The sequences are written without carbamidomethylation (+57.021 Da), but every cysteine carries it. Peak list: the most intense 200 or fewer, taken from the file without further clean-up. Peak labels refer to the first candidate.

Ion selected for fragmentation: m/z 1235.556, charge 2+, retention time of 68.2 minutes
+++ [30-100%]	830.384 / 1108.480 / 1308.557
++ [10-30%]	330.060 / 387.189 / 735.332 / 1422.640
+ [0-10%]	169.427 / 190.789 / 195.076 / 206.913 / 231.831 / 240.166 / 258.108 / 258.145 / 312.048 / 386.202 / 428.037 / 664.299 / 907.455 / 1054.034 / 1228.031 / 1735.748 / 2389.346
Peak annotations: b7 (830.38) | b9 (1108.48) | b11 (1308.56) | y3-NH3 (387.19) | y6 (735.33) | y2-H2O (258.15) | y5 (664.30) | y3-H2O (386.20) | int(EQ) (258.11)
Sequences that fit: {"REMNIADYDAELWQAMEQEK": "strong"}
Calculated monoisotopic mass: 2469.0941 Da | Cleavages seen: 5 of 19 | Neutral mass: 2469.097 Da

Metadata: Digestion: trypsin.